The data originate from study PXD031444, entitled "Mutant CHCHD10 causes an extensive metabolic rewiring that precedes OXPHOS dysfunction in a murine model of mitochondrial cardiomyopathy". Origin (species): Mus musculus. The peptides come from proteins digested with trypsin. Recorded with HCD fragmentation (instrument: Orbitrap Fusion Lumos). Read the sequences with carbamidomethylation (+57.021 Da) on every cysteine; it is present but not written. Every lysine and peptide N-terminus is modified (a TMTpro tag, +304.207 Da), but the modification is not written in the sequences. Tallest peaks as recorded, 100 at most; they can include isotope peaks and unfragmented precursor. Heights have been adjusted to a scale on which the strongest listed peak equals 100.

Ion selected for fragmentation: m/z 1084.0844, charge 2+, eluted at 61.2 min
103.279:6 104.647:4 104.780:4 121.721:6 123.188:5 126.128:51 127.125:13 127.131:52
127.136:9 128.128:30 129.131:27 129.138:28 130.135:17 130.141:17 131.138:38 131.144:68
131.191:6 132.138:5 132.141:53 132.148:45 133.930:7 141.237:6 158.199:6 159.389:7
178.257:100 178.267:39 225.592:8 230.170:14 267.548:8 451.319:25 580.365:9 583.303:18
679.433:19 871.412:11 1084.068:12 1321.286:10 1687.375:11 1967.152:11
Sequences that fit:
* YDGGSSINNYIVEK, strong
Intensity explained: 66%
Bond coverage: 5 of 13
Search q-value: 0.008
Taxon: Mus musculus
Precursor neutral mass: 2166.154 Da
Order not shown by the fragments: Y1-D2, G3-S6, I7-I11
Marked peaks:
m/z 131.14: reporter ion
m/z 132.14: reporter ion
m/z 127.13: reporter ion
m/z 126.13: reporter ion
m/z 132.15: reporter ion
m/z 131.14: reporter ion
m/z 128.13: reporter ion
m/z 129.14: reporter ion
m/z 129.13: reporter ion
m/z 451.32: y1+
m/z 679.43: y3+
m/z 583.30: b2+
m/z 130.14: reporter ion
m/z 130.14: reporter ion
m/z 127.13: reporter ion
m/z 871.41: b6+
m/z 580.37: y2+
m/z 127.14: reporter ion
m/z 132.14: reporter ion